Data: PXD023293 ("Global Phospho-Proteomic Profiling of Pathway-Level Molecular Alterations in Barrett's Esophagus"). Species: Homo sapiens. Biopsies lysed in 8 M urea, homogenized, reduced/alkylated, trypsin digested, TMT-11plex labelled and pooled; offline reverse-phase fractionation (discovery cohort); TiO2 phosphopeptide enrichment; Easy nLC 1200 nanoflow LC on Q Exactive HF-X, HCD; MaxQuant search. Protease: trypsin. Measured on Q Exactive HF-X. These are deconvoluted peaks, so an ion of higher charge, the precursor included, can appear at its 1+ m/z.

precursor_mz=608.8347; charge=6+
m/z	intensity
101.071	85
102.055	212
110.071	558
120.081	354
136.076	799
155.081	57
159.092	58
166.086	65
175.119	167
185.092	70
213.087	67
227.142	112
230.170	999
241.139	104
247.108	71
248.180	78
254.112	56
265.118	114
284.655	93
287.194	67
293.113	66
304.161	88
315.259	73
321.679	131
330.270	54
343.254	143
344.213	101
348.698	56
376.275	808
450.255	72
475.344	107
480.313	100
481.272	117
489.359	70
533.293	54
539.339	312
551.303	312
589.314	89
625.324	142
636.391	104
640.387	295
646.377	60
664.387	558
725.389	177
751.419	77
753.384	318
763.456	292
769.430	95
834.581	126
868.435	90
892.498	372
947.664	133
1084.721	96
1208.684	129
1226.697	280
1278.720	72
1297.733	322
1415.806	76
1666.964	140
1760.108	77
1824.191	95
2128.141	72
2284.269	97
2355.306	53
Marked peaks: 376.275 is y1 +K(tmt) | 834.581 is y3 +TK(tmt) | 947.664 is y4 +L | 1084.721 is y5 +H | 2284.269 is y15 | 2355.306 is y16 +A | 287.194 is b1 +(tmt)-G | 344.213 is b2 +G | 481.272 is b3 +H | 241.139 is b3^2+ | 284.655 is b4^2+ +S | 625.324 is b5 +G | 753.384 is b6 +Q | 304.161 is b5-H2O^2+ | 725.389 is a6 | 101.071 is imm(Q) | 102.055 is imm(E) | 110.071 is imm(H) | 120.081 is imm(F) | 230.170 is intact tag
Proposed sequence: (tmt)-GGHSGQLGPSSVAPSFRPEDELEHLTK(tmt)K(tmt) [90%]
Elemental formula: C152[13C]12H262N41[15N]3O49 | Calculated mass: 3646.9676 Da | Share of listed intensity explained: 42% | Protein: Lipoma-preferred partner (LPP, Q93052) | Residues: 372-399 | Taxon: Homo sapiens | Observed mass: 3646.965 Da